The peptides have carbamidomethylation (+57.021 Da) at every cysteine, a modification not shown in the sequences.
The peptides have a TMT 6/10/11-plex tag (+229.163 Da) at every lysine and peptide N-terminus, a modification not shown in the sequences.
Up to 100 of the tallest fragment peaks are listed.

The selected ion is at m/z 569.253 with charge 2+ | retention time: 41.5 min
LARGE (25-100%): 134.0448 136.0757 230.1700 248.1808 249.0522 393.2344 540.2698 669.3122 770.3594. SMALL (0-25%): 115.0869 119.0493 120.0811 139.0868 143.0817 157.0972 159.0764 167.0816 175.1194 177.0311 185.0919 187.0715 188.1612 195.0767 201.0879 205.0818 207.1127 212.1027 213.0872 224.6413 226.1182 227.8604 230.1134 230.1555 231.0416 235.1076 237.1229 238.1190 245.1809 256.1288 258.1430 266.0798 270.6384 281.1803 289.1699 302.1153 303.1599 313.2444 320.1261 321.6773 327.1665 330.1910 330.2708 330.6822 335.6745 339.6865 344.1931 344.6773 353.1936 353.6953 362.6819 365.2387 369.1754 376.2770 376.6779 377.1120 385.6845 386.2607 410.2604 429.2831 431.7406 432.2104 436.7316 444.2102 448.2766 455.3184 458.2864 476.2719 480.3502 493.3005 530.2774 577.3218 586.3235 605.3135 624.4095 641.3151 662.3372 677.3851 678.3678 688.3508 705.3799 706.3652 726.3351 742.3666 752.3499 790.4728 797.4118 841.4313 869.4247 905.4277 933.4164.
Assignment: YM[+15.9949]ETYAD
Conf.: high, 99%
Mods: oxidation on M2
Chemical formula: C47[13C]4H73N8[15N]O18S
From protein: Acetyl-CoA carboxylase, isoform A (Acc, A1Z784)
Precursor neutral mass: 1136.491 Da
Interpreted peaks:
y1	134.0448
y2	205.0818
b1	393.2344
b2	540.2698
b3	669.3122
b4	770.3594
b5	933.4164
y2-H2O	187.0715
b2-CH4SO	476.2719
b3-CH4SO	605.3135
b4-CH4SO	706.3652
b4-H2O	752.3499
b5-CH4SO	869.4247
a1	365.2387
a3	641.3151
a4	742.3666
a5	905.4277
Imm-Y	136.0757
cleaved tag	230.1700

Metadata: The sample under study is from Drosophila melanogaster. Conditions of this sample: extract: iPOND streptavidin pull-down of EdU-labelled nascent chromatin; multiplexed conditions: EdU pulse and thymidine chase replicates. The protease here was trypsin. The spectra were recorded with HCD fragmentation.